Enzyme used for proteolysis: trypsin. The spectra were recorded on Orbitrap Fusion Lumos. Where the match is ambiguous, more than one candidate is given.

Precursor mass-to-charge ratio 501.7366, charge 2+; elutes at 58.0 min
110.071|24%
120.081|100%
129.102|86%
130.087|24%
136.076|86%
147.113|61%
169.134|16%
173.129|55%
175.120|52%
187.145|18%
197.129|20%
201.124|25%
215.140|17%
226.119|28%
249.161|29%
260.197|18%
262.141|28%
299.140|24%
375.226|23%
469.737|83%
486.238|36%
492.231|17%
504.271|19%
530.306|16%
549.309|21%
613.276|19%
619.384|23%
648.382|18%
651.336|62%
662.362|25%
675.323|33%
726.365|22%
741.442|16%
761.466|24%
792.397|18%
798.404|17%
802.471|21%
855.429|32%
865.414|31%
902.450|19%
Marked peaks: 120.081 immonium F | 129.102 y1-18 | 130.087 y1-17 | 147.113 y1 | 262.141 y2 | 375.226 y3 | 469.737 p-64^2 | 504.271 y4 | 651.336 y5 | 798.404 y6 | 855.429 y7
Peptide call: M(ox)GFFELDK, probability 99%
Modified residues: oxidation on M1
Elemental formula: C46H67N9O14S
Monoisotopic mass: 1001.4528 Da
Bond coverage: 7 of 7
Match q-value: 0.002